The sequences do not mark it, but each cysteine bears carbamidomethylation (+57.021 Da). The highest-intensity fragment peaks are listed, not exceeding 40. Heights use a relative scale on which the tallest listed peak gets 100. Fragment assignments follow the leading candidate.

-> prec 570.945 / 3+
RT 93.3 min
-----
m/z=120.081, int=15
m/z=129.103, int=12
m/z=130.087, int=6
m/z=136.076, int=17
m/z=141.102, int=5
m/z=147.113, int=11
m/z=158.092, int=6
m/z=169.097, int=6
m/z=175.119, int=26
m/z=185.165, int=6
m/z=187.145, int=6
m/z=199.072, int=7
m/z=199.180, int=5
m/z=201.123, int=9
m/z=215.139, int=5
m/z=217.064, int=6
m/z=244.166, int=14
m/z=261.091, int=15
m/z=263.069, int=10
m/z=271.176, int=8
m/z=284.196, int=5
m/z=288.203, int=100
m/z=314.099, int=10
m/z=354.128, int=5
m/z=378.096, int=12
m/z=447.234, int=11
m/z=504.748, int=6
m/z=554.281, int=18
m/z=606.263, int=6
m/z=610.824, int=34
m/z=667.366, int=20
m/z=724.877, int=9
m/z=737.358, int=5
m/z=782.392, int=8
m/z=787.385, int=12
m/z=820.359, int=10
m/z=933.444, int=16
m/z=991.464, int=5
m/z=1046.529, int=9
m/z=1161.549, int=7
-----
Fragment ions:
- y2, 288.203
- y10^2, 610.824
- y1, 175.119
- y11^2, 667.366
- y9^2, 554.281
- imm Y, 136.076
- b3, 378.096
- y7^2, 447.234
- b2, 263.069
- b3-CH4SO, 314.099
- y12^2, 724.877
- y13^2, 782.392
- y2-NH3, 271.176
- b2-CH4SO, 199.072
- y8^2, 504.748
- y1-NH3, 158.092
- y6, 737.358
- y8-NH3, 991.464
Proposed sequence: M[Oxidation]DDILVDRYGNDLR, probability 0.99
PTMs: oxidation on M1 | Chemical formula: C71H115N21O26S | Bond coverage: 10 of 13 | From protein: NADH dehydrogenase [ubiquinone] 1 alpha subcomplex subunit 10, mitochondrial (nuo-4, Q21233) | Taxon: Caenorhabditis elegans | Stretches of unproven order: Y9-D12

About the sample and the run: Species listed for the study: Caenorhabditis elegans and Homo sapiens. The digesting enzyme was trypsin. Acquisition details: instrument Q Exactive HF, fragmentation HCD.